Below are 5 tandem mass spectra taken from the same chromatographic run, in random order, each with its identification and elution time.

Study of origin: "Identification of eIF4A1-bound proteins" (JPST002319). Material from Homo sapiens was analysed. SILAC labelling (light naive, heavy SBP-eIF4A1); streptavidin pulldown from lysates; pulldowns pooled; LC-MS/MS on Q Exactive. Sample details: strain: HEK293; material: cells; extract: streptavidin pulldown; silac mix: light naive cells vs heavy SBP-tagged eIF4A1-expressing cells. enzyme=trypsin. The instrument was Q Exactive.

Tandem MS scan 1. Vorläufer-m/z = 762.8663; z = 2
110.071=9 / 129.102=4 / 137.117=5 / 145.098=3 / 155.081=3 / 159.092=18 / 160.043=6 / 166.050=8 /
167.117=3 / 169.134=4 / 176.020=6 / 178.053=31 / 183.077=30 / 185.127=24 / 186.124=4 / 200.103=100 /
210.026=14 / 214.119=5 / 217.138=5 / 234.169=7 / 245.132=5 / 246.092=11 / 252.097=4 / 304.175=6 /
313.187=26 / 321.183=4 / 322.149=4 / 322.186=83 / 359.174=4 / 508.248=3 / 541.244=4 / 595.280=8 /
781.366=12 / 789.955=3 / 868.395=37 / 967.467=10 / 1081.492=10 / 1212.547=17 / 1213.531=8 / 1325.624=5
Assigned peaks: 185.13 = y1 +R(+10.01), 322.19 = y2 +H, 508.25 = y4 +AD, 595.28 = y5 +S, 781.37 = y6 +W, 868.40 = y7 +S, 967.47 = y8 +V, 1081.49 = y9 +N, 1212.55 = y10 +M, 1325.62 = y11 +I, 200.10 = b2 +AQ, 313.19 = b3 +I, 167.12 = y1-H2O, 304.18 = y2-H2O, 183.08 = b2-NH3, 541.24 = b5-NH3, 186.12 = NV-CO internal, 214.12 = NV internal, 217.14 = IM-CO internal, 245.13 = IM internal, 246.09 = MN internal, 359.17 = IMN internal, 110.07 = H immonium, 159.09 = W immonium
Candidate peptides:
#1 AQIMNVSWSADHR(+10.01)	99%
tR = 54.7 min

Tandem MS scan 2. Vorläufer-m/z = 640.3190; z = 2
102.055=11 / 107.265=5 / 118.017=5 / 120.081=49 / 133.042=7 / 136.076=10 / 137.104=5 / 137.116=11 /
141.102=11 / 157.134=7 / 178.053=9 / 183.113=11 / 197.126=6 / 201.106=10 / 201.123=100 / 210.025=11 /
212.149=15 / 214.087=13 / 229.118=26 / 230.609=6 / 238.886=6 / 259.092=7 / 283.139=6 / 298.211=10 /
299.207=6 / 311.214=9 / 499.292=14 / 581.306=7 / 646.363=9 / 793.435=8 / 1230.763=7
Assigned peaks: 212.15 = y2 +GK(+8.01), 311.21 = y3 +V, 499.29 = y5 +ST, 646.36 = y6 +F, 793.44 = y7 +F, 229.12 = b2 +DL, 137.12 = y1-H2O, 201.12 = a2, 259.09 = EE internal, 102.06 = E immonium, 120.08 = F immonium
Candidate peptides:
#1 DLEEFFSTVGK(+8.01)	99%
tR = 84.0 min

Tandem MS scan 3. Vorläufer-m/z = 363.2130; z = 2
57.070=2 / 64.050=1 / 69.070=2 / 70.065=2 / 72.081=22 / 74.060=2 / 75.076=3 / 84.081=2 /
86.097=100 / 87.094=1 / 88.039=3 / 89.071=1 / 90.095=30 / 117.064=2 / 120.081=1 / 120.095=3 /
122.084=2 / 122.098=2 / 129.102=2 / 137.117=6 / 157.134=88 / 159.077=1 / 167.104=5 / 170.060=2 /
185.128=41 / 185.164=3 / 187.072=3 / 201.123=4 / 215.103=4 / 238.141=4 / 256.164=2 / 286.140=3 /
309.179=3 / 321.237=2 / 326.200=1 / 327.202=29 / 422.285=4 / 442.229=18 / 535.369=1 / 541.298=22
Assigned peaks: 256.16 = y2 +AR(+10.01), 327.20 = y3 +A, 442.23 = y4 +D, 185.13 = b2 +AI, 541.30 = b6, 157.13 = a2, 159.08 = DA-CO internal, 187.07 = DA internal, 215.10 = VD internal, 286.14 = VDA internal, 72.08 = V immonium, 86.10 = L/I immonium, 88.04 = D immonium
Candidate peptides:
#1 AIVDAAR(+10.01)	98%
tR = 29.1 min

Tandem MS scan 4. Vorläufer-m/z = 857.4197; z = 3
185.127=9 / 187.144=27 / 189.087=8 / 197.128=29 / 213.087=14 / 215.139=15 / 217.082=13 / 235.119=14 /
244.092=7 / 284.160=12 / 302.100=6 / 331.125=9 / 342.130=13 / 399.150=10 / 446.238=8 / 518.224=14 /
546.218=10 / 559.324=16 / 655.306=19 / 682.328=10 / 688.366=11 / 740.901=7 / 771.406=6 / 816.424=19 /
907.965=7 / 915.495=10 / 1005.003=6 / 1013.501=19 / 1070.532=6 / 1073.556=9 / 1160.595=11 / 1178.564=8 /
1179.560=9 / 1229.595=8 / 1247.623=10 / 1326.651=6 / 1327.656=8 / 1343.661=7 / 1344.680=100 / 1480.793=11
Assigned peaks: 185.13 = y1 +R(+10.01), 446.24 = y3 +NF, 559.32 = y4 +L, 688.37 = y5 +E, 816.42 = y6 +Q, 915.50 = y7 +V, 1073.56 = y9 +GT, 1160.60 = y10 +S, 1247.62 = y11 +S, 1344.68 = y12 +P, 1480.79 = y13 +K(+8.01), 740.90 = y13(2+), 1013.50 = y18(2+), 1070.53 = y19(2+) +N, 1178.56 = y21(2+) +SE, 215.14 = b2 +IT, 1327.66 = y12-NH3, 197.13 = b2-H2O, 284.16 = b3-H2O, 187.14 = a2, 189.09 = TS internal, 213.09 = PD internal, 217.08 = SE internal, 244.09 = EN internal, 302.10 = DEG internal, 331.13 = SEN internal, 342.13 = PDE internal, 399.15 = PDEG internal, 546.22 = PDEGF internal, 682.33 = PDEGFK(+8.01) internal
Candidate peptides:
#1 ITSENPDEGFK(+8.01)PSSGTVQELNFR(+10.01)	99%
tR = 64.1 min

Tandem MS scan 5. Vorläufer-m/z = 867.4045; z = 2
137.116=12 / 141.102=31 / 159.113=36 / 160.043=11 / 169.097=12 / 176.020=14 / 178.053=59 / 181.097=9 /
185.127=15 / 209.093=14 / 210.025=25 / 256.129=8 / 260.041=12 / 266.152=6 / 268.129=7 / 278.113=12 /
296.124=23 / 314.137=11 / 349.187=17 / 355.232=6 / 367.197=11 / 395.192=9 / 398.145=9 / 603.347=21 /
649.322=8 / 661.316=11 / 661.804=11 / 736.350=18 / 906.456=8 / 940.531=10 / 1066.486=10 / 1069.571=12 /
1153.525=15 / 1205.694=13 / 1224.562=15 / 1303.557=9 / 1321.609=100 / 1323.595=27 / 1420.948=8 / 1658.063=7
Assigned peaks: 185.13 = y1 +R(+10.01), 649.32 = y5, 736.35 = y6 +S, 906.46 = y8 +AV, 1066.49 = y9 +C(+57.02), 1153.53 = y10 +S, 1224.56 = y11 +A, 1321.61 = y12 +P, 661.32 = y12(2+), 314.14 = b3 +EPS, 209.09 = b2-H2O, 296.12 = b3-H2O, 395.19 = b4-H2O, 256.13 = PAS internal
Candidate peptides:
#1 EPSVPASC(+57.02)AVSATYER(+10.01)	99%
tR = 51.6 min